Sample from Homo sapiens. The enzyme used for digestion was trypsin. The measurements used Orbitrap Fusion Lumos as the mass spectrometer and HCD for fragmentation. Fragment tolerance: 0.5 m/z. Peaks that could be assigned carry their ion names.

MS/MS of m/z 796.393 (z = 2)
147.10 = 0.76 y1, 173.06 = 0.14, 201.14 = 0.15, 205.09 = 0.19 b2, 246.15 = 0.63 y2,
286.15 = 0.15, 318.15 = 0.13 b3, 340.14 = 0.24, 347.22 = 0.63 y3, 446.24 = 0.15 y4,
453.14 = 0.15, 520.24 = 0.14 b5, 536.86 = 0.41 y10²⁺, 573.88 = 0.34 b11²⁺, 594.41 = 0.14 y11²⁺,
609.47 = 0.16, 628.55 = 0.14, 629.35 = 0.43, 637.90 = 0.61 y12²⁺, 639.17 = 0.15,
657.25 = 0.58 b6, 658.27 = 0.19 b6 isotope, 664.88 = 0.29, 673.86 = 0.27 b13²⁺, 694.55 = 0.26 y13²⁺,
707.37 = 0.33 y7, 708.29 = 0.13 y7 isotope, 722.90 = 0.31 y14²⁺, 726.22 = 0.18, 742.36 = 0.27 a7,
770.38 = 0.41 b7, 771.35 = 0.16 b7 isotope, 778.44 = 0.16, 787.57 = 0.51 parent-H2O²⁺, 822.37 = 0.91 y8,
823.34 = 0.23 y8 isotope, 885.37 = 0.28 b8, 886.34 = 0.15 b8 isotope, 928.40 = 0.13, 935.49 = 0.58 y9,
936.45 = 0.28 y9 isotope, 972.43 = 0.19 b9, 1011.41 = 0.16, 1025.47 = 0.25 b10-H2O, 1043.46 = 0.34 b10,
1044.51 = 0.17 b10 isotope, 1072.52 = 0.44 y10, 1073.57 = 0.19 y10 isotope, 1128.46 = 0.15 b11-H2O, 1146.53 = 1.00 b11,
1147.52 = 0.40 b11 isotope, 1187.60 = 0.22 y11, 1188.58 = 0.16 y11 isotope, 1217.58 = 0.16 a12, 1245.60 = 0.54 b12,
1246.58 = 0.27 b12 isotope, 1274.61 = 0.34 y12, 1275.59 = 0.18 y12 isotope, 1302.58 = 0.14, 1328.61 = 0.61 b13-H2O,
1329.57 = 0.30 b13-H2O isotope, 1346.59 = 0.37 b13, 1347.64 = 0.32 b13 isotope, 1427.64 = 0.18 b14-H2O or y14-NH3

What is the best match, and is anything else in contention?
FGISDHIDSACVTVK
How sure: near certain, 99%

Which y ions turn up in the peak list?
y1, y2, y3, y4, y7, y8, y9, y10, y11, y12, y13 and y14.